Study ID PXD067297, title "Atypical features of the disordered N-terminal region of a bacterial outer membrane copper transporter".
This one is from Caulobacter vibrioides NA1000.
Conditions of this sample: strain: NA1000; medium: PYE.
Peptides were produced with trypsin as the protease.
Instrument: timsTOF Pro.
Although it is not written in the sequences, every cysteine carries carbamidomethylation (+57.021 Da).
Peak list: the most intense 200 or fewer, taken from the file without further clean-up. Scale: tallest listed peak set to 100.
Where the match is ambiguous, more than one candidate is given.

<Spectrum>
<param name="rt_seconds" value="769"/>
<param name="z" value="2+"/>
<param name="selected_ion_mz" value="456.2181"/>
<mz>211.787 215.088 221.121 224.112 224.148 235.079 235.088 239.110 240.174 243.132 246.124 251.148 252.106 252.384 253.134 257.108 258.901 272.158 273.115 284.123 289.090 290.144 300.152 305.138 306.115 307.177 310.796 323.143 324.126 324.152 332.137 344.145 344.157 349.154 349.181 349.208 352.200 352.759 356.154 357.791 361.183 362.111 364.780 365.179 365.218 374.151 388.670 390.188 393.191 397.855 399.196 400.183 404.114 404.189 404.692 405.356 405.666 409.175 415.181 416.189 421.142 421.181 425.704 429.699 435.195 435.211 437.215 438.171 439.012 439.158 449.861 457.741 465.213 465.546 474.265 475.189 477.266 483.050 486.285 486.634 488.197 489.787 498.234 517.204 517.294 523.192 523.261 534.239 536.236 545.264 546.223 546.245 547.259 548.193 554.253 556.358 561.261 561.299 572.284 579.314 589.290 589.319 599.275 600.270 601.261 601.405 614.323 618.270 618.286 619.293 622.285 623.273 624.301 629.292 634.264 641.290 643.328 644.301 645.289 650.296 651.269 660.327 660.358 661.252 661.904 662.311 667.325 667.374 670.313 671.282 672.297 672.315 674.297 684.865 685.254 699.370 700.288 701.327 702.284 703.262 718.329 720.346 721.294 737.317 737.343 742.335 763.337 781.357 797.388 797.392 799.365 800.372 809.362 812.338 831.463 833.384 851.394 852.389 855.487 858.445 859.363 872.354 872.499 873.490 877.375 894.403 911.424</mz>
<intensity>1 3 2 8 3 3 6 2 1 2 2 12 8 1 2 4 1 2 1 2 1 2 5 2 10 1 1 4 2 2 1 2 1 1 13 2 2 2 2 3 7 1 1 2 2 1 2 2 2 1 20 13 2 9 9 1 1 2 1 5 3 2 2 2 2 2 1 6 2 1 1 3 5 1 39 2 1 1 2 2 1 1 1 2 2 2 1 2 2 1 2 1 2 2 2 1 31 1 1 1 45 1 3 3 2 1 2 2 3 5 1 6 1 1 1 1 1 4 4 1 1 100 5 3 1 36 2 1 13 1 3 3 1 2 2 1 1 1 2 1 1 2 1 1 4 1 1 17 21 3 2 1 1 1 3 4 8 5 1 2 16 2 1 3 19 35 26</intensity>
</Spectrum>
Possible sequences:
* NHADLADR [very high, 99%]
Formula: C36H58N14O14; Calculated mass: 910.4257 Da; Error: -4.4 ppm; Matched intensity: 40%; Cleavages seen: 7 of 7; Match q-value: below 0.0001; From protein: RNA polymerase-binding transcription factor DksA (dksA, B8H0C0); Location: 58-65; Protein's organism: Caulobacter vibrioides; Measured neutral mass: 910.422 Da; Cleavage: one end was not made by the enzyme; Order not shown by the fragments: none
Assignments: a2 (224.112), b2-NH3 (235.079), b2 (252.106), y2-NH3 (273.115), y2 (290.144), int ADL (300.152), b3-NH3 (306.115), b3 (323.143), int HAD (324.126), y3-NH3 (344.157), y3 (361.183), y7-H2O++ (390.188), y7++ (399.196), int DLAD (415.181), b4-NH3 (421.142), b4 (438.171), y4 (474.265), y5 (589.290), b6 (622.285), y6 (660.327), b7 (737.317), y7 (797.388), p (911.424)